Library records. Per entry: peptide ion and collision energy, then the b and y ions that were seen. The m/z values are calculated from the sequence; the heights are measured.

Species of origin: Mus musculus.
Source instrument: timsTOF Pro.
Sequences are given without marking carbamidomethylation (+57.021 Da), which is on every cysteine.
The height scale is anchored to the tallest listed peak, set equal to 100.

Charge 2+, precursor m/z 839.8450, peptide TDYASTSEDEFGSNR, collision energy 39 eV
380.145 75 b(3)
433.215 68 y(4)
451.182 89 b(4)
538.214 63 b(5)
580.284 58 y(5)
709.326 100 y(6)
726.294 70 b(7)
824.353 43 y(7)
953.396 53 y(8)
1040.428 44 y(9)
1099.406 75 b(10)

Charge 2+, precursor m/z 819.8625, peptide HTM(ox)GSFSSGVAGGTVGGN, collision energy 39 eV
346.172 47 y(4)
447.220 57 y(5)
504.241 39 y(6)
530.203 36 b(5)
561.263 67 y(7)
632.300 80 y(8)
677.271 100 b(6)
764.303 48 b(7)
788.390 29 y(10)
851.335 32 b(8)
875.422 21 y(11)
908.357 37 b(9)
962.454 30 y(12)
1007.425 48 b(10)
1078.462 33 b(11)

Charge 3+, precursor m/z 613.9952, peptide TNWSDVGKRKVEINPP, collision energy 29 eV
327.166 32 y(3)
402.177 19 b(3)
440.250 29 y(4)
489.209 43 b(4)
569.341 47 y(10)^2
604.236 5 b(5)
618.875 29 y(11)^2
676.388 22 y(12)^2
719.904 46 y(13)^2
757.410 32 b(13)^2
812.944 28 y(14)^2
814.431 100 b(14)^2
869.965 40 y(15)^2
1044.522 5 b(9)

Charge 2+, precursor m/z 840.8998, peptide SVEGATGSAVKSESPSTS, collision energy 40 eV
316.150 61 b(3)
373.172 45 b(4)
391.182 100 y(4)
444.209 42 b(5)
478.214 20 y(5)
545.257 38 b(6)
602.278 8 b(7)
689.310 32 b(8)
760.347 43 b(9)
822.384 38 y(8)
859.416 29 b(10)
921.452 22 y(9)
992.490 36 y(10)
1079.521 18 y(11)

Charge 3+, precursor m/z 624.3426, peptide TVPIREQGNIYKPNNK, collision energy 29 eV
472.251 25 y(4)
588.312 36 y(10)^2
600.346 18 y(5)
700.388 13 b(12)^2
763.410 32 y(6)
835.952 100 y(14)^2
876.494 6 y(7)
885.487 33 y(15)^2
990.537 7 y(8)
1047.558 19 y(9)

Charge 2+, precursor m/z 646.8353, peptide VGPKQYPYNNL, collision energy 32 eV
360.188 35 y(3)
382.245 26 b(4)
510.303 46 b(5)
523.251 52 y(4)
620.304 87 y(5)
673.367 100 b(6)
770.420 43 b(7)
783.367 52 y(6)
933.483 64 b(8)
1047.526 28 b(9)

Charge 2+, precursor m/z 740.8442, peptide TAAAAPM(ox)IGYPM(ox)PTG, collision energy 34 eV
315.166 54 b(4)
386.203 28 b(5)
421.175 17 y(4)
483.256 29 b(6)
518.228 100 y(5)
630.292 18 b(7)
681.291 24 y(6)
738.313 9 y(7)
743.376 17 b(8)
800.397 23 b(9)
851.397 16 y(8)
963.460 28 b(10)
998.432 19 y(9)
1060.513 7 b(11)
1095.485 15 y(10)

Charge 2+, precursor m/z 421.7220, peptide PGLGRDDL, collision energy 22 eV
325.187 7 b(4)
481.288 10 b(5)
518.257 8 y(4)
575.278 17 y(5)
596.315 8 b(6)
688.362 20 y(6)
711.342 2 b(7)
745.384 100 y(7)